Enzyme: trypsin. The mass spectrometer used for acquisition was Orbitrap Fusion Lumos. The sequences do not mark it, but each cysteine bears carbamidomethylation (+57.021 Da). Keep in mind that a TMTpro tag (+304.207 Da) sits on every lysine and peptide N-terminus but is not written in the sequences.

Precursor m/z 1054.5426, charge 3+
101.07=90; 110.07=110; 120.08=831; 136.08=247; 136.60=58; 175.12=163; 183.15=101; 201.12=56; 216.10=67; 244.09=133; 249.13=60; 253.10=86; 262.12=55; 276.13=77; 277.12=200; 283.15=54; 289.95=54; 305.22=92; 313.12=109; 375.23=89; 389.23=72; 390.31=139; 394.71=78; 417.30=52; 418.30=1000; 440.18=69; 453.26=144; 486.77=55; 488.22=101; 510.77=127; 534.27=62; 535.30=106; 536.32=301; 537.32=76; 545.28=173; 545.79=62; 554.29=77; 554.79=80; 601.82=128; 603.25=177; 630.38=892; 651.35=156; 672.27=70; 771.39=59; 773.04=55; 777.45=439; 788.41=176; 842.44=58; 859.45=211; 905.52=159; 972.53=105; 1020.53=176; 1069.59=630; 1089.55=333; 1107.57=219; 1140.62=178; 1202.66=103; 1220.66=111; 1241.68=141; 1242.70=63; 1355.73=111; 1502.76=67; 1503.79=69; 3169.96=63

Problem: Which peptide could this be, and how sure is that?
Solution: LPDFQDSIFEYFNTAPLAHDLTFR (0.99)

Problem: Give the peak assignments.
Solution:
101.07 Imm-Q
110.07 Imm-H
120.08 Imm-F
136.08 Imm-Y
175.12 y1
201.12 SI internal
216.10 NT internal
244.09 QD internal
249.13 TF internal
253.10 HD internal
262.12 FN internal
276.13 FQ internal
277.12 FE internal
305.22 whole tag
390.31 a1
394.71 y6^2
418.30 b1
486.77 y8^2
488.22 PDFQ internal
534.27 PLAHD internal
535.30 y9^2
536.32 y4
603.25 PDFQD internal
630.38 b3
651.35 y5
771.39 y6-17
777.45 b4
788.41 y6
859.45 y7
905.52 b5
972.53 y8
1020.53 b6
1069.59 y9
1089.55 b7-18
1107.57 b7
1140.62 y10
1202.66 b8-18
1220.66 b8
1241.68 y11

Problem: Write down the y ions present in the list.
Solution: y1, y4, y5, y6, y7, y8, y9, y10 and y11.

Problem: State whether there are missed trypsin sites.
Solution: None present.

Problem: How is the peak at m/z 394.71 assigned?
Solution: The peak at m/z 394.71 belongs to y6^2, i.e. the last 6 residues (HDLTFR), charge 2+.

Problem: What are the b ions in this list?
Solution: b1, b3, b4, b5, b6, b7 and b8.